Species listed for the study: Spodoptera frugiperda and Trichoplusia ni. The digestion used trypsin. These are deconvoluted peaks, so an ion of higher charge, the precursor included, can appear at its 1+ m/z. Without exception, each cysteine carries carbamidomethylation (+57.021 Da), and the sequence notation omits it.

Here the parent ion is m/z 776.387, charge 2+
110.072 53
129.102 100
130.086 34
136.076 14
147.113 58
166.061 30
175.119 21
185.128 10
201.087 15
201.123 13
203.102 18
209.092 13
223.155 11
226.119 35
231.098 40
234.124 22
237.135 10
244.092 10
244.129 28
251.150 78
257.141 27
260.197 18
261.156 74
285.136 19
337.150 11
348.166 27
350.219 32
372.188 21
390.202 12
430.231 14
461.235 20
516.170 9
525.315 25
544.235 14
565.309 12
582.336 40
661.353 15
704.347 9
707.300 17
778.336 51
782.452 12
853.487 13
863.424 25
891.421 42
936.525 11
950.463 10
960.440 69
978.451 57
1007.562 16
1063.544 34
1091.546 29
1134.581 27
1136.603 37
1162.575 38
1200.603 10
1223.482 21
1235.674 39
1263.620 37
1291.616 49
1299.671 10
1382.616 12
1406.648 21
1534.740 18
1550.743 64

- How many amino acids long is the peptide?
  It has 13 residues.

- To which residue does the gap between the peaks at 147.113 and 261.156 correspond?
  The gap equals 114.043 and corresponds to asparagine (N), which has a residue mass of 114.043.

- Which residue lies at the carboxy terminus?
  K, that is, lysine.

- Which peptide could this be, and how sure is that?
  1) REEEYAISLAENK, probability 99%

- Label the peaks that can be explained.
  129.10 y1-H2O
261.16 y2
960.44 b8-H2O
147.11 y1
978.45 b8
778.34 b6
1291.62 b11
891.42 b7
1162.58 b10
1263.62 a11
130.09 y1-NH3
1063.54 a9
1091.55 b9
244.13 y2-NH3
1134.58 a10
863.42 a7
372.19 y3-H2O
461.24 y4
707.30 b5
661.35 y6
136.08 Y immonium
544.24 b4
390.20 y3
950.46 a8